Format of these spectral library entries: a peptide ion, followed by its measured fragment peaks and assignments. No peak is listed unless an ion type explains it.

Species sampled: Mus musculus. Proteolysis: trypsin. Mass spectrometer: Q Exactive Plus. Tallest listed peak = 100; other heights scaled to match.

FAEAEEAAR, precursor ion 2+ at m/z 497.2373
84.045 36 immonium E-H2O
102.055 47 immonium E
120.081 100 immonium F
175.119 49 y1
191.118 39 a2
219.113 26 b2
575.276 12 y5
646.314 30 y6
775.350 38 y7
846.390 13 y8
ID confidence: 0.95

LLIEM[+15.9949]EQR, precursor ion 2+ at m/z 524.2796
84.045 3 immonium E-H2O
86.097 100 immonium L/I
102.055 3 immonium E
104.053 2 immonium M
175.119 8 y1
199.180 57 a2
215.139 6 IE-CO internal
227.175 31 b2
243.134 4 IE internal
303.178 8 y2
432.220 3 y3
515.257 7 y4-CH4SO
579.257 13 y4
644.299 18 y5-CH4SO
690.282 3 y5-H2O
708.296 23 y5
757.383 31 y6-CH4SO
821.381 28 y6
870.465 4 y7-CH4SO
934.463 4 y7
ID confidence: 0.99

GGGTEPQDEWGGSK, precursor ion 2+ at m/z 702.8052
102.055 7 immonium E
129.102 15 y1-H2O
141.065 10 GT-H2O internal
147.112 11 y1
159.076 6 GT internal
172.072 6 b3
213.087 7 TE-H2O internal
231.096 10 TE internal
255.109 23 b4-H2O
273.119 11 b4
348.187 15 y4
384.151 29 b5-H2O
402.161 8 b5
502.229 12 y9(2+)
534.263 16 y5
663.307 10 y6
778.333 17 y7
906.403 7 y8
985.447 7 y9-H2O
1003.446 100 y9
1132.493 8 y10
ID confidence: 0.99

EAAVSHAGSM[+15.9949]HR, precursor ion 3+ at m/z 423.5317
102.055 35 a1
110.072 67 immonium H
173.092 40 a2
175.119 71 y1
183.077 40 b2-H2O
296.136 25 SHA internal
374.184 21 y7-CH4SO(2+)
406.188 36 y7(2+)
417.701 24 y8-CH4SO(2+)
449.701 57 y8(2+)
534.755 21 y10(2+)
539.268 43 y5-CH4SO
603.267 69 y5
610.306 77 y6-CH4SO
674.304 100 y6
ID confidence: 0.99

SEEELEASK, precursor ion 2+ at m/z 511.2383
84.045 6 immonium E-H2O
84.081 13 immonium K-NH3
86.097 19 immonium L/I
102.055 6 immonium E
129.102 22 y1-H2O
130.086 7 y1-NH3
147.112 10 y1
189.087 57 a2
217.082 100 b2
234.145 7 y2
305.182 9 y3
547.309 6 y5
676.349 11 y6
ID confidence: 0.99